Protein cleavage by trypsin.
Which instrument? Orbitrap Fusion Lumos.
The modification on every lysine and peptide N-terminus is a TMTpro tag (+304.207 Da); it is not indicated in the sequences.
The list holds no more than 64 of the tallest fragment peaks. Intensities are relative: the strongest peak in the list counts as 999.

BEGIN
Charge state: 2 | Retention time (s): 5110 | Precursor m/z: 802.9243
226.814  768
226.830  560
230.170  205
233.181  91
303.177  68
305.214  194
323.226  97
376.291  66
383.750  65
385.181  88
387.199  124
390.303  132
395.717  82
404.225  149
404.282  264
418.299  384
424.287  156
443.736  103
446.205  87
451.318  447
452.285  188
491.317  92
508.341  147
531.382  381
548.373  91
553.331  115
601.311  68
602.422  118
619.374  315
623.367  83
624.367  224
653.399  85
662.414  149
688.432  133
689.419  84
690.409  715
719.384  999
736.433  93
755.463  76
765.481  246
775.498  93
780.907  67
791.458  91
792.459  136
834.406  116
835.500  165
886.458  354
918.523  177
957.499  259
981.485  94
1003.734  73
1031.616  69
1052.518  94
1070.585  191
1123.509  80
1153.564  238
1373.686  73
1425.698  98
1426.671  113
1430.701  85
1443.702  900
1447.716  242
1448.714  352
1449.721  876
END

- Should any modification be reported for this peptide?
  No modification to report.

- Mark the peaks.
  303.177 -> y2, 305.214 -> cleaved tag, 387.199 -> y3-NH3, 404.225 -> y3, 424.287 -> a1, 452.285 -> b1, 553.331 -> b2, 624.367 -> b3, 719.384 -> y6, 834.406 -> y7, 886.458 -> b5, 957.499 -> b6, 981.485 -> y8, 1052.518 -> y9, 1070.585 -> b7, 1153.564 -> y10

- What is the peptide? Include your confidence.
  FTAFDALMTQR (high)

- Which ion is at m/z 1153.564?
  The ion at m/z 1153.564 is y10, corresponding to the last 10 residues (TAFDALMTQR), charge 1+.